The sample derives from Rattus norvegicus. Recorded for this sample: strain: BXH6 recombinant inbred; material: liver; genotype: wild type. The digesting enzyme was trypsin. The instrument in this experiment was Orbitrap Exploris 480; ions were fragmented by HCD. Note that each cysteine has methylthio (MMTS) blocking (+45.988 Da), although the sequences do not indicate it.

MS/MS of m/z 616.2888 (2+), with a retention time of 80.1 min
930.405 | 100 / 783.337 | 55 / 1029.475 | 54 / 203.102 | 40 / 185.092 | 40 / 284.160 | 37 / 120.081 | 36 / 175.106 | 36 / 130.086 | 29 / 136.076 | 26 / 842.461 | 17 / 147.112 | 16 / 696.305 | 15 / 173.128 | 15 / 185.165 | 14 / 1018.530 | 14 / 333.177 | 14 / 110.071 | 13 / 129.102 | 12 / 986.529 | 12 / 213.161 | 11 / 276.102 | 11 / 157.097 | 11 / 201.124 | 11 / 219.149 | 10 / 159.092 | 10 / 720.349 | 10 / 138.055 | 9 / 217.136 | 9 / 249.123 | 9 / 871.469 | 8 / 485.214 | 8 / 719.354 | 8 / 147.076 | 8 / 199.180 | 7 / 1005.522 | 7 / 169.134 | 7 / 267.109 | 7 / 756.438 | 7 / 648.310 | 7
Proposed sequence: TTVFSCTLGEK, probability 99%
Chemical formula: C52H86N12O18S2; Calculated monoisotopic mass: 1230.5624 Da; Precursor mass error: +0.5 ppm; Bonds covered: 6 of 10; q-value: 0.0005; Organism: Rattus norvegicus; Precursor neutral mass: 1230.563 Da; Stretches of unproven order: C6-L8, G9-E10
Ion assignments: 147.11 = y1, 333.18 = y3, 696.31 = y6, 783.34 = y7, 930.41 = y8, 1029.48 = y9, 203.10 = b2, 129.10 = y1-H2O, 130.09 = y1-NH3, 185.09 = b2-H2O, 284.16 = b3-H2O, 175.11 = a2, 173.13 = int(TV-CO), 201.12 = int(TV), 120.08 = imm(F)